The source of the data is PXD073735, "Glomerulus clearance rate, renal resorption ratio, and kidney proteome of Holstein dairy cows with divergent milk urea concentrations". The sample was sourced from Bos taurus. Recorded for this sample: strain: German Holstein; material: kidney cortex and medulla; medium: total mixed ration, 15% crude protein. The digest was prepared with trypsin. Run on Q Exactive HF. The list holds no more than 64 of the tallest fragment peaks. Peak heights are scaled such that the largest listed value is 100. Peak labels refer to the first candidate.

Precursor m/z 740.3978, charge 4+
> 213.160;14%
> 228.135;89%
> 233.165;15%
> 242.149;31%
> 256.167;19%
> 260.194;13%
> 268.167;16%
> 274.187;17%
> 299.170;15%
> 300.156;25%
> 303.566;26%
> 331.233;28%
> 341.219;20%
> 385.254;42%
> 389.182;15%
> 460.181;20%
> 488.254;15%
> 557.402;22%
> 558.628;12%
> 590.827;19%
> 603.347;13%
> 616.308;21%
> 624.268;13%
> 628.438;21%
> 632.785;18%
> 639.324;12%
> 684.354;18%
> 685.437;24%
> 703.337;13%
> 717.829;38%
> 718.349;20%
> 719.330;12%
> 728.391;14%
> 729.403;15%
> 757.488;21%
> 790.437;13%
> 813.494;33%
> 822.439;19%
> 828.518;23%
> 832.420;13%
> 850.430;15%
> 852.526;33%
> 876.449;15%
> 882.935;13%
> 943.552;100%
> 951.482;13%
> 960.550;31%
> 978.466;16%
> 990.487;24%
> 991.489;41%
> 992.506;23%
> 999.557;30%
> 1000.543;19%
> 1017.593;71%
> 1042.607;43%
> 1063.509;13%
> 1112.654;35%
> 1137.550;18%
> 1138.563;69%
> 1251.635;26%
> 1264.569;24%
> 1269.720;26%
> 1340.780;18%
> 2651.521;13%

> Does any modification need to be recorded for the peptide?
Yes, it is modified: oxidation on M4.

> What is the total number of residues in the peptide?
Peptide length = 30 residues.

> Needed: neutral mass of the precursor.
The value is 2957.562 Da, the product of (m/z − 1.00728) and 4.

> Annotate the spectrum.
m/z 260.194: y2 +LK
m/z 331.233: y3 +A
m/z 557.402: y5 +LI
m/z 628.438: y6 +A
m/z 757.488: y7 +E
m/z 828.518: y8 +A
m/z 943.552: y9 +D
m/z 1042.607: y10 +V
m/z 1269.720: y13 +GGL
m/z 1340.780: y14 +A
m/z 228.135: b3 +VAG
m/z 488.254: b5 +M[Oxidation]L
m/z 616.308: b6 +Q
m/z 703.337: b7 +S
m/z 850.430: b8 +F
m/z 978.466: b9 +Q
m/z 1264.569: b12 +GND
m/z 242.149: int. VAA
m/z 256.167: int. AAI
m/z 299.170: int. IAGG
m/z 389.182: int. M[Oxidation]LQ

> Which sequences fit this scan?
VAGM[Oxidation]LQSFQGNDVAAIAGGLVDAEALIALK
Chance of being right: 99%
Also possible: none
Likely co-fragmented peptide: LNIFDFDIDPLR, 2+, precursor 739.39. Ions: b3 341.219, y3 385.254, y6 728.391, y8 990.487, y9 1137.550